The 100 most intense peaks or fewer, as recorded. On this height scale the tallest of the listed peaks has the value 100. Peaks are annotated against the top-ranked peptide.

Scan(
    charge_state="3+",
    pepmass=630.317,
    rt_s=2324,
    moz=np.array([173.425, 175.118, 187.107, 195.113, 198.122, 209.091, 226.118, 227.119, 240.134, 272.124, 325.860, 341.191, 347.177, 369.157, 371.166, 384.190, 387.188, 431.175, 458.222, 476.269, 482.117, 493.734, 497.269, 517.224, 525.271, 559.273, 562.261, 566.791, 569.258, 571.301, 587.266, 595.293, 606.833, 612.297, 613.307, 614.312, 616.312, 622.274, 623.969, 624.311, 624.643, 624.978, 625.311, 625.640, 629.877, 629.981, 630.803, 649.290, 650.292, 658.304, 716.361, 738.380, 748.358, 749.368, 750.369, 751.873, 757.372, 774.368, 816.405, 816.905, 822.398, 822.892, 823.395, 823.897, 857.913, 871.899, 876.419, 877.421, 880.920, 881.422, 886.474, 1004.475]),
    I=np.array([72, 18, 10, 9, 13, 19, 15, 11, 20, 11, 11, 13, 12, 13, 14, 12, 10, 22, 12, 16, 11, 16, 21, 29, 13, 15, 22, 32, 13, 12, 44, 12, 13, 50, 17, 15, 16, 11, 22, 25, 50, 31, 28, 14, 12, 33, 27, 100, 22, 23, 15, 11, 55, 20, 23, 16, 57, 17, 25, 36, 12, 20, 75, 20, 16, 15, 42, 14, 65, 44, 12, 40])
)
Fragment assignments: y1 +R 175.118, y5 562.261, y6 +S 649.290, y7 +V 748.358, y8 +Q 876.419, y9 +Q 1004.475, y10++ +K 566.791, y11++ +V 616.312, y13++ +EA 716.361, y14++ +A 751.873, y15++ +E 816.405, y16++ +E 880.920, b3 +KEE 387.188, b4 +A 458.222, b5 +E 587.266, b6 +A 658.304, b7 +V 757.372, b10++ +KQQ 571.301, b16++ 857.913, y9-H2O++ 493.734, b2-H2O 240.134, b5-H2O 569.258, a5 559.273, precursor-NH3+++ 624.643, int VS 187.107, int AEA 272.124, precursor-NH3+++ isotope 624.978, precursor-NH3+++ 2nd isotope 625.311, precursor-NH3+++ 3rd isotope 625.640, y6 isotope 650.292, y7 isotope 749.368, y15++ isotope 816.905, y8 isotope 877.421, y16++ isotope 881.422
Possible sequences: {"KEEAEAVKQQVSANSDR": "99%"}
Molecular formula: C76H129N25O31; Calculated mass: 1887.9286 Da; Intensity explained: 56%; Backbone bonds with an ion: 13 of 16; Protein: Serine--tRNA ligase (serS, C0D9C7)

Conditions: Sample conditions: material: cell lysate; treatment: vehicle (DMSO); time: 4 h. Protease for the digest: trypsin. The instrument in this experiment was Orbitrap Fusion.